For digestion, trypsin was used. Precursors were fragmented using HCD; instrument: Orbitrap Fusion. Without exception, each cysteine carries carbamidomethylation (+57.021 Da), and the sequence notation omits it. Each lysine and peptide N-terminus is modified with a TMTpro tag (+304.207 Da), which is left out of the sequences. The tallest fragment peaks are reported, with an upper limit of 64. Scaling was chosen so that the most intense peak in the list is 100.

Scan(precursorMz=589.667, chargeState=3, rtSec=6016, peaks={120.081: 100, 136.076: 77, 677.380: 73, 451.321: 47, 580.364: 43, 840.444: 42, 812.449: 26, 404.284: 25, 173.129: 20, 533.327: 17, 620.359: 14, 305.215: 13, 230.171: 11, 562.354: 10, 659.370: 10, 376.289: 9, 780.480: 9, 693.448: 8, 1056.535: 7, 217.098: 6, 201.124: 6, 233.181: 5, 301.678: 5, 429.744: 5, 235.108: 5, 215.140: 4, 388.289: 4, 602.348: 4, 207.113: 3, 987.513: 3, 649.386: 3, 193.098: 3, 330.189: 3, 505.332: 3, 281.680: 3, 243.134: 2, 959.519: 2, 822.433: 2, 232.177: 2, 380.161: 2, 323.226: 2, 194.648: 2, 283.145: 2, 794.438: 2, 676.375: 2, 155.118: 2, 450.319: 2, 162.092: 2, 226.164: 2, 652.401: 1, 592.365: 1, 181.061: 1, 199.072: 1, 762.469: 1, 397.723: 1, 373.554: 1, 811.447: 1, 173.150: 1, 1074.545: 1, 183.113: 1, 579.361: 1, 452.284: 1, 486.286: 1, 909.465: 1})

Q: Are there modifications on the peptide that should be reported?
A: Negative.

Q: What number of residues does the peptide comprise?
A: Peptide length = 10 residues.

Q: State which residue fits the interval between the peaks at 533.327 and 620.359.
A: Here the gap is 87.032, a match for serine (S) with its residue mass of 87.032.

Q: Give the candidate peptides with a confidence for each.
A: VESGYFSLEK
Certainty: firm, 99%

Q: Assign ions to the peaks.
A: 120.08 (Imm-F) | 136.08 (Imm-Y) | 677.38 (b4) | 451.32 (y1) | 580.36 (y2) | 840.44 (b5) | 812.45 (a5) | 404.28 (b1) | 173.13 (int SL-CO) | 533.33 (b2) | 620.36 (b3) | 305.22 (cleaved tag) | 562.35 (y2-H2O) | 659.37 (b4-H2O) | 376.29 (a1) | 780.48 (y4) | 693.45 (y3) | 1056.54 (b7-H2O) | 217.10 (int FS-H2O) | 201.12 (int SL) | 235.11 (int FS) | 215.14 (int LE-CO) | 602.35 (b3-H2O) | 207.11 (int FS-CO) | 987.51 (b6) | 649.39 (a4) | 505.33 (a2) | 281.68 (y2-H2O++) | 243.13 (int LE) | 959.52 (a6) | 822.43 (b5-H2O) | 226.16 (y1++) | 592.37 (a3) | 762.47 (y4-H2O) | 1074.55 (b7) | 183.11 (int SL-H2O)

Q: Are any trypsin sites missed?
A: The peptide contains none.

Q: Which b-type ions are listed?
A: b1, b2, b3, b4, b5, b6 and b7.

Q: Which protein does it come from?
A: Myosin phosphatase Rho-interacting protein (Mprip, Q9ERE6), residues 269 to 278.